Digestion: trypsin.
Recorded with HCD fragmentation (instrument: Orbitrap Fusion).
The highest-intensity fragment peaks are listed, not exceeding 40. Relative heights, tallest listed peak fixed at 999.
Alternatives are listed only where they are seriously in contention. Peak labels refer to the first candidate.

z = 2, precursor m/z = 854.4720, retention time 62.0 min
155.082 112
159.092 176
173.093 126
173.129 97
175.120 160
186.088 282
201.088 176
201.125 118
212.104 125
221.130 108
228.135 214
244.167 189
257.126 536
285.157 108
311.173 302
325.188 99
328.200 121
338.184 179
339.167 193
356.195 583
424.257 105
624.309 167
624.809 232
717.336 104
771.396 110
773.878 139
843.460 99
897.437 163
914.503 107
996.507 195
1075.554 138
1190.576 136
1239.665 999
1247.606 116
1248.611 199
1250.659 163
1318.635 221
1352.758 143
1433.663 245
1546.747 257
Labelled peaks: internal-SL-CO at 173.129; b(2) at 186.088; internal-SL at 201.125; internal-LN at 228.135; y(2) at 244.167; b(3) at 257.126; a(4) at 328.200; b(4)-H2O at 338.184; b(4)-NH3 at 339.167; b(4) at 356.195; y(7) at 843.460; y(8) at 914.503; y(11) at 1239.665; y(12) at 1352.758
First choice: QGAVIPDIASLNE[Carbamidomethyl]VPK (35%); something unlisted (65%)